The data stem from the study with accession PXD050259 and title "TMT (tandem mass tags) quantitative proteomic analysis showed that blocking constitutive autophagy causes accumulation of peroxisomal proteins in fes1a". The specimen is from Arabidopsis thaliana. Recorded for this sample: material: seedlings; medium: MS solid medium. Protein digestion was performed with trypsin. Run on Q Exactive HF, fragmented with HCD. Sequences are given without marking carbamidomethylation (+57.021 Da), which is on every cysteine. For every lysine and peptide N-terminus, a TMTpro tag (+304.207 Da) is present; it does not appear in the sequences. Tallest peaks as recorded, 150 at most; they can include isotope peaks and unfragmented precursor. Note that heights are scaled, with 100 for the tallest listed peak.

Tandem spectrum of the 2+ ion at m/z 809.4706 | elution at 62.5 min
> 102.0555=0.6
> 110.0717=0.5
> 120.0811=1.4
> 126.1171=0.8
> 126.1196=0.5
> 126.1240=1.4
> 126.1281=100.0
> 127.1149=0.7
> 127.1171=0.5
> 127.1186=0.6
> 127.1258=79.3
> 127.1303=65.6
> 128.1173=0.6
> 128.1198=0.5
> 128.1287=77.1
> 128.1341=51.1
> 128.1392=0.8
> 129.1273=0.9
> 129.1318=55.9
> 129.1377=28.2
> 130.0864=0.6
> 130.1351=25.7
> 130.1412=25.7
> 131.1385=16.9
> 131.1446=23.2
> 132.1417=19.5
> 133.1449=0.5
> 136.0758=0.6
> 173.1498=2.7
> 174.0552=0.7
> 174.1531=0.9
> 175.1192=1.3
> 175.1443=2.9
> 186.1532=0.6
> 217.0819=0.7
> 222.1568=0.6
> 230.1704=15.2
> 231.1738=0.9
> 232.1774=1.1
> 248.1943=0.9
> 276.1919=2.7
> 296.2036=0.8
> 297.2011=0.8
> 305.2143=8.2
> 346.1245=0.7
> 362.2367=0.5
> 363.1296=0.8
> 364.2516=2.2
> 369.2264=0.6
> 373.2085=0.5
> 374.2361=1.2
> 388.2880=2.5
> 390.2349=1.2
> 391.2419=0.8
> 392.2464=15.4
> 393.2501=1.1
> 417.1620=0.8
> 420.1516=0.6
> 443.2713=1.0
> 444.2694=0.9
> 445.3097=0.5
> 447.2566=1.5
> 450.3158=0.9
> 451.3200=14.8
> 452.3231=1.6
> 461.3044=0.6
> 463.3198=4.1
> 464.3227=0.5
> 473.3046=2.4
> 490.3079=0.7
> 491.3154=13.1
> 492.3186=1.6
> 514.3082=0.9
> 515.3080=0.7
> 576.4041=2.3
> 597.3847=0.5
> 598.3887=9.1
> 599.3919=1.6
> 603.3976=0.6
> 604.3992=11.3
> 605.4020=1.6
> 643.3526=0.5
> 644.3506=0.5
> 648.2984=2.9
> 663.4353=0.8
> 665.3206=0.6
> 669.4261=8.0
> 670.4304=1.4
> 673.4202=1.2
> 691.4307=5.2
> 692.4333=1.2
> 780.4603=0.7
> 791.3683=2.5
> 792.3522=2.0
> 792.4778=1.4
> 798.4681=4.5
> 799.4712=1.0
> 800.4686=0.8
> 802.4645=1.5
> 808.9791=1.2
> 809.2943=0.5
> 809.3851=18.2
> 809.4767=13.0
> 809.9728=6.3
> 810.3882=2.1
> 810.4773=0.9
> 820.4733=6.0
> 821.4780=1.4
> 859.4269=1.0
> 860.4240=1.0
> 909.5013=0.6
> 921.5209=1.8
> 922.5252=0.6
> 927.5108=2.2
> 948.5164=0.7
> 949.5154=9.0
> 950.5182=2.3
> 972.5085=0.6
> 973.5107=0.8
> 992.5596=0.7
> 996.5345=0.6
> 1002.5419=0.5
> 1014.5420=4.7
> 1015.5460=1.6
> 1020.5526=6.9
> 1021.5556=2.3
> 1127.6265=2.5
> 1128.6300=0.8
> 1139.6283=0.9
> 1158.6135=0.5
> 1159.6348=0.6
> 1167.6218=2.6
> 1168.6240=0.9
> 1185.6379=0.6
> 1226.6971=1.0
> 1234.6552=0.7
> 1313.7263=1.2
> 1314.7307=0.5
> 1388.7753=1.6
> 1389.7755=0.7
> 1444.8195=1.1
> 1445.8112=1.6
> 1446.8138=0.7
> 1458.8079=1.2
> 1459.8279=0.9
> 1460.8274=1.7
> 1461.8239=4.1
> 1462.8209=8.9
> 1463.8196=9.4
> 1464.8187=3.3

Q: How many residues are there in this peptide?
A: Number of residues: 9.

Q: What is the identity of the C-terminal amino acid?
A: Residue: lysine (K).

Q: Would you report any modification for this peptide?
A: No modifications to list.

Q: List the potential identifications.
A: SVLSEEAFK
Probability: 0.99

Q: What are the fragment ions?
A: Imm-E (102.0555), Imm-F (120.0811), reporter ion (126.1171), reporter ion (126.1196), reporter ion (126.1240), reporter ion (126.1281), reporter ion (127.1186), reporter ion (127.1258), reporter ion (127.1303), reporter ion (128.1287), reporter ion (128.1341), reporter ion (128.1392), reporter ion (129.1273), reporter ion (129.1318), reporter ion (129.1377), reporter ion (130.1351), reporter ion (130.1412), reporter ion (131.1385), reporter ion (131.1446), reporter ion (132.1417), reporter ion (133.1449), int SE (217.0819), tag ion (305.2143), int SEE (346.1245), a1 (364.2516), b1 (392.2464), b1 iso1 (393.2501), int SEEA (417.1620), y1 (451.3200), y1 iso1 (452.3231), a2 (463.3198), a2 iso1 (464.3227), b2-H2O (473.3046), b2 (491.3154), b2 iso1 (492.3186), a3 (576.4041), y2 (598.3887), y2 iso1 (599.3919), b3 (604.3992), b3 iso1 (605.4020), a4 (663.4353), y3 (669.4261), y3 iso1 (670.4304), b4-H2O (673.4202), b4 (691.4307), b4 iso1 (692.4333), y4-H2O (780.4603), a5 (792.4778), y4 (798.4681), y4 iso1 (799.4712), y4 iso2 (800.4686), b5-H2O (802.4645), prec^2+ (809.4767), prec^2+ iso1 (809.9728), prec^2+ iso2 (810.4773), b5 (820.4733), b5 iso1 (821.4780), y5-H2O (909.5013), a6 (921.5209), a6 iso1 (922.5252), y5 (927.5108), b6 (949.5154), b6 iso1 (950.5182), a7 (992.5596), y6-H2O (996.5345), b7-H2O (1002.5419), y6 (1014.5420), y6 iso1 (1015.5460), b7 (1020.5526), b7 iso1 (1021.5556), y7 (1127.6265), y7 iso1 (1128.6300), a8 (1139.6283), b8 (1167.6218), b8 iso1 (1168.6240), y8 (1226.6971)

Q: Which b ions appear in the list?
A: b1, b2, b3, b4, b5, b6, b7 and b8.

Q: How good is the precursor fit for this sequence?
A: That is an error of -0.3 ppm, since the calculated m/z is 809.4708.

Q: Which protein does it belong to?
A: DEAD-box ATP-dependent RNA helicase 3, chloroplastic (RH3, Q8L7S8), residues 67 to 75 (other genes whose proteins hold it: 2).